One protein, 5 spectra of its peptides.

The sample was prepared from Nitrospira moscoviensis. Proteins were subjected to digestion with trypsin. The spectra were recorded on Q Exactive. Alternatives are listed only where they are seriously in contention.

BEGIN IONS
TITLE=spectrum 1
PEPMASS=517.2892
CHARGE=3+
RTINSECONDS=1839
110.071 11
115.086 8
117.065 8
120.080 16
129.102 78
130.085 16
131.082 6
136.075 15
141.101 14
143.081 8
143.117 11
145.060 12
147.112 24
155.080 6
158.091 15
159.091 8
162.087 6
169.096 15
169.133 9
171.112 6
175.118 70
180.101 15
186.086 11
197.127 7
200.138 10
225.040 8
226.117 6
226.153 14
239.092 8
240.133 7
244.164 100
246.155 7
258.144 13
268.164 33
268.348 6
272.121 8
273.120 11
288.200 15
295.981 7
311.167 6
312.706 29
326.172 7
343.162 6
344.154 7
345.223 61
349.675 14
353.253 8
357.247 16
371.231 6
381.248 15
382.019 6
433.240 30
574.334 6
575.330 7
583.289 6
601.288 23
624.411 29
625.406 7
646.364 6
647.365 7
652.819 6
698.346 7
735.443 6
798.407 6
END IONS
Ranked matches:
- SGQAKEPVEPAVLPK	almost certain
Fragment annotation:
* 147.11 = y1 +K
* 244.16 = y2 +P
* 357.25 = y3 +L
* 624.41 = y6 +PAV
* 312.71 = y6 2+
* 145.06 = b2 +SG
* 273.12 = b3 +Q
* 344.15 = b4 +A
* 601.29 = b6 +KE
* 698.35 = b7 +P
* 349.68 = b7 2+
* 129.10 = y1-H2O
* 130.09 = y1-NH3
* 226.15 = y2-H2O
* 117.07 = a2
* 268.16 = int. PAV
* 326.17 = int. EPV
* 381.25 = int. PAVL

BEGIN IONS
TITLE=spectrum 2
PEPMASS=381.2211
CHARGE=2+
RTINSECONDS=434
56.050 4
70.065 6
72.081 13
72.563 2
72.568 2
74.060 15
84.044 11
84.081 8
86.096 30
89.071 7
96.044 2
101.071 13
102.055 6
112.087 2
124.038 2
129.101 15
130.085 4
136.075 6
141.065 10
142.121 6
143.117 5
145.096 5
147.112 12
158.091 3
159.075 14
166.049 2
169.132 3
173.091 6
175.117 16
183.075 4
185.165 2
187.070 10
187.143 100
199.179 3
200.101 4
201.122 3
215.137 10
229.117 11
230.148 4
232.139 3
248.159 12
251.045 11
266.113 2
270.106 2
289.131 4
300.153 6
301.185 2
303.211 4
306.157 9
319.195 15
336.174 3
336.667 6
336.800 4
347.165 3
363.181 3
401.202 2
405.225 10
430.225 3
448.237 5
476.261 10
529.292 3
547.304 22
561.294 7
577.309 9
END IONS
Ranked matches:
- TIVEATK	almost certain
Fragment annotation:
* 147.11 = y1 +K
* 248.16 = y2 +T
* 319.20 = y3 +A
* 448.24 = y4 +E
* 547.30 = y5 +V
* 215.14 = b2 +TI
* 129.10 = y1-H2O
* 130.09 = y1-NH3
* 230.15 = y2-H2O
* 301.19 = y3-H2O
* 430.23 = y4-H2O
* 529.29 = y5-H2O
* 74.06 = a1
* 187.14 = a2
* 145.10 = int. AT-CO
* 173.09 = int. AT
* 201.12 = int. VE-CO
* 229.12 = int. VE
* 300.15 = int. VEA
* 401.20 = int. VEAT
* 72.08 = imm V
* 84.04 = imm E-H2O
* 84.08 = imm K-NH3
* 86.10 = imm L/I
* 102.06 = imm E

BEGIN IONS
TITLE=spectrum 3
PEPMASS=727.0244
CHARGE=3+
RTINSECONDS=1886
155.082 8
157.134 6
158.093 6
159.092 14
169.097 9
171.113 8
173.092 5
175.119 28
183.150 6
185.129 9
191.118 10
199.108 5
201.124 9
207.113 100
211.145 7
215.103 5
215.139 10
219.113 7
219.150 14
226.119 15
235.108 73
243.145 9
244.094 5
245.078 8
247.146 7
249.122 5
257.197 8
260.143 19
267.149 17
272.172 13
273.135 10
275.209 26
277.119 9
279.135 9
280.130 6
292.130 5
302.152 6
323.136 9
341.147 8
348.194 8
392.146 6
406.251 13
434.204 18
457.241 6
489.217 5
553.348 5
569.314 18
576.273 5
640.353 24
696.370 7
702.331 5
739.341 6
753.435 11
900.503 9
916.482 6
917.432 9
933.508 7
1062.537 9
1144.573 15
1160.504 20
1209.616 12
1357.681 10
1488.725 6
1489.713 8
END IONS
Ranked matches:
- YAVDNKMNVDEFLAYMKK	almost certain
Fragment annotation:
* 275.21 = y2 +KK
* 406.25 = y3 +M
* 569.31 = y4 +Y
* 640.35 = y5 +A
* 753.44 = y6 +L
* 900.50 = y7 +F
* 1144.57 = y9 +DE
* 1357.68 = y11 +NV
* 1488.73 = y12 +M
* 235.11 = b2 +YA
* 257.20 = y2-H2O
* 207.11 = a2
* 348.19 = int. LAY
* 392.15 = int. DEF
* 457.24 = int. VDNK
* 489.22 = int. DNKM

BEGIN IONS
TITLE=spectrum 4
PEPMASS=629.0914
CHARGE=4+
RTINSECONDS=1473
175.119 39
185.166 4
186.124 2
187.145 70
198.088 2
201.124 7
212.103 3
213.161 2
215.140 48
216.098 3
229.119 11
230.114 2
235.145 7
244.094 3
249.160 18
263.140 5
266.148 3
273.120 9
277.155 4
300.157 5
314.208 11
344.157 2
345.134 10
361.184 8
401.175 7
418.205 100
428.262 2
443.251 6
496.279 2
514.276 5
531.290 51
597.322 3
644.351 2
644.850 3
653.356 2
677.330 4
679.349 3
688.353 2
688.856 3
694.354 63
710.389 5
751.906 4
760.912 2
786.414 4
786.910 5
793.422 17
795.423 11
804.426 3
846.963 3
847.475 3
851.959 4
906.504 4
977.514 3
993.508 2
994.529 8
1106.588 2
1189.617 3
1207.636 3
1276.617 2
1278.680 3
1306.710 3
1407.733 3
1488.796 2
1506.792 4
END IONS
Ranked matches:
- TIVEATKNHPTINTSLVYIGADR	almost certain
Fragment annotation:
* 175.12 = y1 +R
* 361.18 = y3 +AD
* 418.21 = y4 +G
* 531.29 = y5 +I
* 266.15 = y5 2+
* 694.35 = y6 +Y
* 793.42 = y7 +V
* 906.50 = y8 +L
* 215.14 = b2 +TI
* 314.21 = b3 +V
* 443.25 = b4 +E
* 994.53 = b9
* 710.39 = b13 2+
* 760.91 = b14 2+ +T
* 804.43 = b15 2+ +S
* 273.12 = y2-NH3
* 344.16 = y3-NH3
* 401.18 = y4-NH3
* 677.33 = y6-NH3
* 496.28 = b5-H2O
* 597.32 = b6-H2O
* 977.51 = b9-NH3
* 644.85 = b12-NH3 2+
* 751.91 = b14-H2O 2+
* 795.42 = b15-H2O 2+
* 851.96 = b16-H2O 2+
* 187.15 = a2
* 185.17 = int. IV-CO
* 198.09 = int. NT-H2O
* 201.12 = int. SL
* 213.16 = int. IV
* 216.10 = int. NT
* 229.12 = int. VE
* 235.15 = int. VY-CO
* 244.09 = int. GAD
* 249.16 = int. YI-CO
* 263.14 = int. VY
* 277.16 = int. YI
* 300.16 = int. VEA

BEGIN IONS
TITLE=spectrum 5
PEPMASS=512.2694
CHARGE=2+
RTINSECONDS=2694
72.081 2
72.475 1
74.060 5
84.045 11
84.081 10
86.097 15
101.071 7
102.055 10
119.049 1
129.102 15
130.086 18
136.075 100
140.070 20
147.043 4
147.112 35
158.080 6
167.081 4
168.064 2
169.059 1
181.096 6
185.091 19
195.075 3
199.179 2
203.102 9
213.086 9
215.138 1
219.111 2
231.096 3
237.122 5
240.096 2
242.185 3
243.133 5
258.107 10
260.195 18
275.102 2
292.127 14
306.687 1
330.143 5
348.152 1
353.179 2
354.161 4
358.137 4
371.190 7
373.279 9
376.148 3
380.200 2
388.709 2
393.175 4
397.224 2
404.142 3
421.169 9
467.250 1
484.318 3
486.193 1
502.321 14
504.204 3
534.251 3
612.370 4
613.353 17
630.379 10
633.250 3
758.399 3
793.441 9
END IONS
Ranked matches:
- ETYQELLK	almost certain
Fragment annotation:
* 147.11 = y1 +K
* 260.20 = y2 +L
* 373.28 = y3 +L
* 502.32 = y4 +E
* 630.38 = y5 +Q
* 793.44 = y6 +Y
* 397.22 = y6 2+
* 231.10 = b2 +ET
* 129.10 = y1-H2O
* 130.09 = y1-NH3
* 242.19 = y2-H2O
* 612.37 = y5-H2O
* 613.35 = y5-NH3
* 306.69 = y5-H2O 2+
* 388.71 = y6-NH3 2+
* 213.09 = b2-H2O
* 376.15 = b3-H2O
* 504.20 = b4-H2O
* 633.25 = b5-H2O
* 102.06 = a1
* 203.10 = a2
* 215.14 = int. EL-CO
* 240.10 = int. QE-H2O
* 243.13 = int. EL
* 258.11 = int. QE
* 292.13 = int. YQ
* 353.18 = int. QEL-H2O
* 371.19 = int. QEL
* 393.18 = int. TYQ
* 421.17 = int. YQE
* 534.25 = int. YQEL
* 74.06 = imm T
* 84.05 = imm E-H2O
* 84.08 = imm K-NH3
* 86.10 = imm L/I
* 101.07 = imm Q
* 136.08 = imm Y

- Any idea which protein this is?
  ATP citrate lyase, alpha subunit (aclA, A0A0K2G940).

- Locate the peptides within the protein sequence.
  TIVEATK (68-74), TIVEATKNHPTINTSLVYIGADR (68-90), ETYQELLK (313-320), SGQAKEPVEPAVLPK (321-335), YAVDNKMNVDEFLAYMKK (463-480).

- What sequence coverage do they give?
  11%, that is 64 of 606 residues.